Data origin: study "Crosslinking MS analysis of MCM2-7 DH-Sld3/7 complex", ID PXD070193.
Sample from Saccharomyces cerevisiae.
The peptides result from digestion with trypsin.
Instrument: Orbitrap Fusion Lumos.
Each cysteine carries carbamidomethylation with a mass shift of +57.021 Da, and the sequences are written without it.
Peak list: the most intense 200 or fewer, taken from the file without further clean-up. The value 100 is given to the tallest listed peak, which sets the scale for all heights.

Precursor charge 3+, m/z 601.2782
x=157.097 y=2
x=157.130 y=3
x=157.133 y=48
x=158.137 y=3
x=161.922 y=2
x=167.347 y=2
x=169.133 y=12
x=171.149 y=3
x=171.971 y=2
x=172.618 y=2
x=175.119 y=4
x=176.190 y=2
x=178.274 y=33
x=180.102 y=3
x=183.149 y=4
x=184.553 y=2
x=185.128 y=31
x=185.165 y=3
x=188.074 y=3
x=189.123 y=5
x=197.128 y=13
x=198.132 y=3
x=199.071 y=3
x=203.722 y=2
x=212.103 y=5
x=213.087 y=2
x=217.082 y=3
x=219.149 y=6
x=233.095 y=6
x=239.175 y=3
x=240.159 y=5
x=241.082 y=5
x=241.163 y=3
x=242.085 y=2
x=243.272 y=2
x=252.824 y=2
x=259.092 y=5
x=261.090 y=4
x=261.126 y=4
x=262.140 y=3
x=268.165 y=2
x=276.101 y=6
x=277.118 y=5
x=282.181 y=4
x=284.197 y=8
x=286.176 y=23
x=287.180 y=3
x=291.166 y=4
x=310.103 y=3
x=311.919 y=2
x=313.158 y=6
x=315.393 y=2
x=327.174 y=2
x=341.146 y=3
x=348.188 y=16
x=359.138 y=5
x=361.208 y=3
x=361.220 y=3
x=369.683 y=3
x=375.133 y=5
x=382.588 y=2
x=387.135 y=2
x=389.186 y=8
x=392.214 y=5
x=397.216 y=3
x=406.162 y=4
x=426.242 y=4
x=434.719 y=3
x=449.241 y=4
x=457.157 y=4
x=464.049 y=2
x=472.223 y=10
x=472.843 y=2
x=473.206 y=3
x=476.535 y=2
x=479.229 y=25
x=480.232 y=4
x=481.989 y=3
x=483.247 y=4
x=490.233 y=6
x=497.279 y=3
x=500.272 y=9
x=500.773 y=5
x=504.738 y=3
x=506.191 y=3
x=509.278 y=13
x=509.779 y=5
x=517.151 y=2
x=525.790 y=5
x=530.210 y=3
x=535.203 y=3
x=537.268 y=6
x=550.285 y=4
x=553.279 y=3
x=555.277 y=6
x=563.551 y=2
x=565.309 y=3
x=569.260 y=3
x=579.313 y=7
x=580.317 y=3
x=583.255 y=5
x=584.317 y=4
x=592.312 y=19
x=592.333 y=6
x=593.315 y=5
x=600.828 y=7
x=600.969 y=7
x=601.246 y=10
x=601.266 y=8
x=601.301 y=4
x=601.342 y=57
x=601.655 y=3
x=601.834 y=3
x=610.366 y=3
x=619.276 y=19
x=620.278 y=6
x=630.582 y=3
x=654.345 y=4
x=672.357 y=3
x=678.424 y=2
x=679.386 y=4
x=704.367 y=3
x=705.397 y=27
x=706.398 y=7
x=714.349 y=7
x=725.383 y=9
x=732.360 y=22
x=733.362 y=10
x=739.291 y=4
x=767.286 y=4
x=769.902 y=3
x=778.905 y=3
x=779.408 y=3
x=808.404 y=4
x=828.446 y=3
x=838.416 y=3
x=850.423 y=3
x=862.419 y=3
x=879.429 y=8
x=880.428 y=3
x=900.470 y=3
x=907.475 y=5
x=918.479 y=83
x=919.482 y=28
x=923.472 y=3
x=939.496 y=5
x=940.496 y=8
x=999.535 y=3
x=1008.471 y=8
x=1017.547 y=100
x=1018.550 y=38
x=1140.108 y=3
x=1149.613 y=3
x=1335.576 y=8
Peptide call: LM(+15.99)QTEIFEEESYPVA
Confidence: confident, 99%
Calculated mass: 1800.8128 Da | Error: -0.0 ppm | Share of listed intensity explained: 16% | Species: Saccharomyces cerevisiae | Measured neutral mass: 1800.813 Da | Specificity: one end was not made by the enzyme
Explained peaks: y3 (286.176), b6 (732.360), b5 (619.276), b2-CH4SO (197.128), b4-H2O (472.223), b6 M+1 (733.362), b7 (879.429), b11-H2O (1335.576), b8 (1008.471), b3 (389.186), b6-H2O (714.349), b5-CH4SO (555.277), b4 (490.233), b5 M+1 (620.278), y2 (189.123), y4 (449.241), b2 (261.126), y3 M+1 (287.180), b4-NH3 (473.206), b7 M+1 (880.428), b2-CH4SO M+1 (198.132), a6 (704.367), y3-H2O (268.165)